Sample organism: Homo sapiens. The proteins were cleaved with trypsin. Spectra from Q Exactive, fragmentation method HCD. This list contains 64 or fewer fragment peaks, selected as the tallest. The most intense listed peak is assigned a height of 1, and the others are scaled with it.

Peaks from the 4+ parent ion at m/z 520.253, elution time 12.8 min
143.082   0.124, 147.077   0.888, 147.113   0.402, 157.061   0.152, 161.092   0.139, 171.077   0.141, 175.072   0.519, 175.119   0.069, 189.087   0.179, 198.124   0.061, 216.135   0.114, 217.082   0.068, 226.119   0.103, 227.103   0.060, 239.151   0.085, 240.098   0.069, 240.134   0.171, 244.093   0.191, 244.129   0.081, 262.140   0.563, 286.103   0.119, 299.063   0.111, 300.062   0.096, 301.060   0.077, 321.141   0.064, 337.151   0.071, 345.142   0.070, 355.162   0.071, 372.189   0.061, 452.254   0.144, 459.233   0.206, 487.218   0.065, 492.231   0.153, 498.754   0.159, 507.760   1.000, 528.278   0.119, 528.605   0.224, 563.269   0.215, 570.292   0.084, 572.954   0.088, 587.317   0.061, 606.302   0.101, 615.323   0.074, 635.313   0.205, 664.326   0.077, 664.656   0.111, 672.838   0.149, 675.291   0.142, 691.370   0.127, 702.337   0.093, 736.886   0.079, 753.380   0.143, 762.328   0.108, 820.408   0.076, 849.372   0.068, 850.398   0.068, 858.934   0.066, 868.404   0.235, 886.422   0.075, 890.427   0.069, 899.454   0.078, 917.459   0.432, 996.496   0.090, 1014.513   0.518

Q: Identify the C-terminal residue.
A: Lysine [K].

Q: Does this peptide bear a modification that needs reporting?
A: Negative.

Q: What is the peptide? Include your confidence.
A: SSSTDQKDSKPPEKATEDK
Confidence in the match: 0.99

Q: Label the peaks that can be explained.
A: 147.077 a2, 147.113 y1, 157.061 b2-H2O, 161.092 internal ST-CO, 171.077 internal ST-H2O, 175.072 b2, 189.087 internal ST, 198.124 internal SK-H2O, 216.135 internal SK, 217.082 internal TD, 227.103 internal PE, 244.093 b3-H2O, 244.129 y2-H2O, 262.140 y2, 345.142 b4-H2O, 372.189 internal DQK, 452.254 internal KPPE, 459.233 y8++, 487.218 internal DQKD, 492.231 y4, 498.754 y9-H2O++, 507.760 y9++, 563.269 y5, 615.323 y11++, 635.313 y17+++, 664.326 y18+++, 664.656 y18+++ M+1, 672.838 y12++, 691.370 y6, 736.886 y13++, 820.408 y7, 899.454 y8-H2O, 917.459 y8, 996.496 y9-H2O, 1014.513 y9